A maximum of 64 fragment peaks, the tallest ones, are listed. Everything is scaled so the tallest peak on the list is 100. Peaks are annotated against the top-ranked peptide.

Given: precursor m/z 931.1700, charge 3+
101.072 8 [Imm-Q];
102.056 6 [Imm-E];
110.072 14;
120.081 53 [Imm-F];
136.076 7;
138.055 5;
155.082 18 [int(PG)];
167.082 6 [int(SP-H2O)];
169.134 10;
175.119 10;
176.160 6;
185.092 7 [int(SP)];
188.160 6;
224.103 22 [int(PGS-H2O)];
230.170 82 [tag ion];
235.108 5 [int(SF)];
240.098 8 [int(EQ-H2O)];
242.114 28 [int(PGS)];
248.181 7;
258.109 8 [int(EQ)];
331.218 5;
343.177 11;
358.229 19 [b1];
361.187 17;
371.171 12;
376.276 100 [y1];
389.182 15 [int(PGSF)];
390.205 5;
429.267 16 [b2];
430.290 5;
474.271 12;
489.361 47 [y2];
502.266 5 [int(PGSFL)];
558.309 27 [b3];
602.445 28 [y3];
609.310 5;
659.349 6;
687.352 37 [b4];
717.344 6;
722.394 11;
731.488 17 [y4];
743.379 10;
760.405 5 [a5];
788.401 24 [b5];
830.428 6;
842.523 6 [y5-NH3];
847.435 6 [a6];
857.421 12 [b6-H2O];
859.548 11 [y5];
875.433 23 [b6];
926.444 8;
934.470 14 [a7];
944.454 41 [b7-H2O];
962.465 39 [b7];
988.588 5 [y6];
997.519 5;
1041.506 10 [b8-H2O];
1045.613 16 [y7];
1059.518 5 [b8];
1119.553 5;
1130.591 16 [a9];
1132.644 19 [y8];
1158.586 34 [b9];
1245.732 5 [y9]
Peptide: [+229.1629]-QAEETSSPVPGSFLSGEQELIK[+229.1629]
Probability: 0.99
Mods: a TMT 6/10/11-plex tag on the N-terminus and a TMT 6/10/11-plex tag on K22
Precursor mass error: +6.8 ppm
Matched intensity: 82%
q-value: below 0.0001
Order taken from the database: P10-F13

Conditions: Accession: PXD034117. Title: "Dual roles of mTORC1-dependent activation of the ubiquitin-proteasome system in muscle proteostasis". Organism(s): Mus musculus. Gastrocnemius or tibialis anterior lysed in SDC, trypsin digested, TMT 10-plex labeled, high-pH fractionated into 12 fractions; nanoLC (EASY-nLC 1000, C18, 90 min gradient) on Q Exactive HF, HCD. Recorded for this sample: material: skeletal muscle. The digestion used trypsin. The mass spectrometer used for acquisition was Q Exactive HF.